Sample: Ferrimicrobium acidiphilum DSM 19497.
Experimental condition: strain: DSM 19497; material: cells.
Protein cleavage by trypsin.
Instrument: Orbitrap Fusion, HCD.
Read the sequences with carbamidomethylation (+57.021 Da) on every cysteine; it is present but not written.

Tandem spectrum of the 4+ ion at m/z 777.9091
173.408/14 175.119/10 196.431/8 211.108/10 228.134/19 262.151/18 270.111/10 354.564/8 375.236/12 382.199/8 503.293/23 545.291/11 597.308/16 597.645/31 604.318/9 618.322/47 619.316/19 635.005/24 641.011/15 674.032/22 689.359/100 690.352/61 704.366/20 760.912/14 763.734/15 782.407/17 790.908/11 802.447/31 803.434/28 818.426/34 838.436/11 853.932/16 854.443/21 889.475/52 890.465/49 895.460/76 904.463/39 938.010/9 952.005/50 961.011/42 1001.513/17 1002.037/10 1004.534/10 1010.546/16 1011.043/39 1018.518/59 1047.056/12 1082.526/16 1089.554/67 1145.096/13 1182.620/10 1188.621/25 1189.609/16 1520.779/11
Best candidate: VQLNVEEVRNPELDATLVAQ[Deamidated]SIADQISR - near certain, 98%
Elemental formula: C132H222N38O48
Calculated mass: 3107.6099 Da
Matched intensity: 59%
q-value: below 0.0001
Matched peaks: [(175.119, "y1+"), (211.108, "b2-NH3+"), (228.134, "b2+"), (262.151, "y2+"), (375.236, "y3+"), (503.293, "y4+"), (618.322, "y5+"), (689.359, "y6+"), (704.366, "b12++"), (760.912, "b13++"), (802.447, "y7+"), (818.426, "b14++"), (853.932, "b15++"), (889.475, "y8+"), (895.460, "b16-H2O++"), (904.463, "b16++"), (952.005, "b17-H2O++"), (961.011, "b17++"), (1002.037, "b18-NH3++"), (1010.546, "b18++"), (1018.518, "y9+"), (1089.554, "y10+"), (1145.096, "b21-H2O++"), (1188.621, "y11+")]